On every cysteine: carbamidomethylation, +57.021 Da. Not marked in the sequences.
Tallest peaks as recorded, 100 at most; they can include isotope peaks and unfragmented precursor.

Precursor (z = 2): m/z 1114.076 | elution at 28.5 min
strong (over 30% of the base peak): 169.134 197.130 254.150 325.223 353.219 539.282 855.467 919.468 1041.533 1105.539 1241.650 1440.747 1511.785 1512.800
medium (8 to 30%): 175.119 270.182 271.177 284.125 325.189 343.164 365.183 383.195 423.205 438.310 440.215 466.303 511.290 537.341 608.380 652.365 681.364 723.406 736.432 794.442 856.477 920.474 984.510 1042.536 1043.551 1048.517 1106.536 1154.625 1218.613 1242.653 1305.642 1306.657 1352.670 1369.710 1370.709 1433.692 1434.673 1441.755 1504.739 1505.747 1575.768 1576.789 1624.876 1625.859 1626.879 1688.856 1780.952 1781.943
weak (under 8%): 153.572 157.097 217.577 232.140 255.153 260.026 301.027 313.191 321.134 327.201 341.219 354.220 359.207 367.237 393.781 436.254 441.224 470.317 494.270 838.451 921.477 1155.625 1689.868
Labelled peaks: 855.467 y8-CH4SO; 353.219 PVGV internal; 919.468 y8; 1511.785 y15-CH4SO; 1041.533 y10-CH4SO; 254.150 PVG internal; 1105.539 y10; 539.282 b6; 1241.650 y12-CH4SO; 1512.800 y15-CH4SO iso1; 1440.747 y14-CH4SO; 1624.876 y16-CH4SO; 1441.755 y14-CH4SO iso1; 1575.768 y15; 1369.710 y13-CH4SO; 856.477 y8-CH4SO iso1; 920.474 y8 iso1; 440.215 b5; 1242.653 y12-CH4SO iso1; 1305.642 y12; 1106.536 y10 iso1; 466.303 PVGVI internal; 1688.856 y16; 723.406 b8; 1504.739 y14; 1042.536 y10-CH4SO iso1; 1218.613 y11; 1154.625 y11-CH4SO; 1370.709 y13-CH4SO iso1; 270.182 GVI internal; 537.341 PVGVIA internal; 652.365 b7; 284.125 b3; 1433.692 y13; 1505.747 y14 iso1; 175.119 y1; 1781.943 y18-CH4SO iso1; 984.510 y9-CH4SO; 365.183 b4-H2O; 423.205 y3; 511.290 a6; 794.442 b9; 1048.517 y9; 1780.952 y18-CH4SO; 383.195 b4; 255.153 PVG internal iso1; 1689.868 y16 iso1; 359.207 y3-CH4SO; 354.220 PVGV internal iso1; 1155.625 y11-CH4SO iso1; 921.477 y8 iso2; 341.219 GVIA internal
Possible identities: {"GEPVGVIAAQSIGEPGTQLTM[Oxidation]R": "firm"}
PTMs: oxidation on M21; Formula: C94H159N27O33S; Calculated mass: 2226.1314 Da; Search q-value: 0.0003; Species: Nitrospira moscoviensis; Measured neutral mass: 2226.137 Da

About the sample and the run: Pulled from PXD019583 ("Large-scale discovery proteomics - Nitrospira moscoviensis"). Sampled organism(s): Nitrospira moscoviensis. Experimental condition: strain: M-1; genome: NZ_CP011801.1; material: cells; medium: NOB mineral salts medium with nitrite; setting: membrane bioreactor, steady state; extract: membrane protein fraction (DDM solubilised). Peptides were generated by digestion with trypsin. The instrument in this experiment was Q Exactive.